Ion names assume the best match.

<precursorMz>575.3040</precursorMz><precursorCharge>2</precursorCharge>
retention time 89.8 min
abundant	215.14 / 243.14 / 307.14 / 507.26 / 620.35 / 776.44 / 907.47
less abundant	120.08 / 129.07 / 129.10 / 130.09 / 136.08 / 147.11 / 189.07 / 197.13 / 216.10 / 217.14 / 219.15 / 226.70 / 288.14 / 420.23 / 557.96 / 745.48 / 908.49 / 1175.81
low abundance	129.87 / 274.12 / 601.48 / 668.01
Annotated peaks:
y1 +K	147.11
y2 +C[Carbamidomethyl]	307.14
y3 +L	420.23
y4 +S	507.26
y5 +L	620.35
y7 +GV	776.44
y8 +M	907.47
b2 +LE	243.14
y1-H2O	129.10
y1-NH3	130.09
a2	215.14
int MG	189.07
int LC[Carbamidomethyl]	274.12
int MGV	288.14
Top hit: LEMGVLSLC[Carbamidomethyl]K [firm, 99%]
Elemental formula: C49H88N12O15S2 | Calculated mass: 1148.5934 Da | Share of listed intensity explained: 67% | Backbone bonds with an ion: 7 of 9 | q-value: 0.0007 | Protein: Protein CMSS1 (CMSS1, Q9BQ75) | Location: 261-270 | Protein's organism: Homo sapiens | Neutral mass: 1148.593 Da | Order not shown by the fragments: L1-E2, G4-V5

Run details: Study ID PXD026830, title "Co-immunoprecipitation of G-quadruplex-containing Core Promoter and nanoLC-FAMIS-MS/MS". Sampled organism(s): Homo sapiens. The study asks how G-quadruplex structures in core promoter DNA influence transcription by identifying nuclear proteins that bind a biotin-labeled G4-forming core promoter DNA. Pull-downs with HEK293T nuclear extract were done with or without the G4-stabilizing ligand TMPyP4 (20 µM). Proteolysis was carried out with trypsin. The mass spectrometer used was Orbitrap Exploris 480, with HCD as the fragmentation method.